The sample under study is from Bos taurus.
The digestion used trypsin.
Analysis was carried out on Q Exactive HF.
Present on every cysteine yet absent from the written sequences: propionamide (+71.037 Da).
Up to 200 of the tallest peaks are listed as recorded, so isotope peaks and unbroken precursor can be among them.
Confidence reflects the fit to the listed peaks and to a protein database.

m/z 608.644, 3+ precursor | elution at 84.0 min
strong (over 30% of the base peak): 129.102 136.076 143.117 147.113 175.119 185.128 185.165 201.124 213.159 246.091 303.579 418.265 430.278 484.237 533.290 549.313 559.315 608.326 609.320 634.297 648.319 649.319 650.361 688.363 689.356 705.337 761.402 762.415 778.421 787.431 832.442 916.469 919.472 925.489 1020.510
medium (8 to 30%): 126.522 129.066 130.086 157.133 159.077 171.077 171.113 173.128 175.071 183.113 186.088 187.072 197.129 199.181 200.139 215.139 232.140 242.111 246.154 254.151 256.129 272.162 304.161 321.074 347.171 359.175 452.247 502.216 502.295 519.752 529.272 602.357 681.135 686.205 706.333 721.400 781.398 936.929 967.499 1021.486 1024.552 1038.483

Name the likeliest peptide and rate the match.
MNLFQAVTSALDN[Deamidated]SLAK
ID confidence: almost certain

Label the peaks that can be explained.
648.319: y6; 533.290: y5; 761.402: y7; 246.091: b2; 919.472: y9; 705.337: b6; 129.102: y1-H2O; 1020.510: y10; 418.265: y4; 147.113: y1; 832.442: y8; 649.319: y6+i; 201.124: y2-NH3; 634.297: b5; 781.398: y15-NH3(2+); 130.086: y1-NH3; 359.175: b3; 272.162: AVT internal; 347.171: FQA internal; 200.139: y2-H2O; 254.151: AVT-H2O internal

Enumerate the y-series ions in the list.
y1, y4, y5, y6, y7, y8, y9 and y10.

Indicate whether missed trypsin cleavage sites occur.
No missed sites.

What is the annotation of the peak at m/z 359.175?
The peak at m/z 359.175 is the ion b3, which here means the first 3 residues (MNL), charge 1+.

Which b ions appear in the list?
b2, b3, b5 and b6.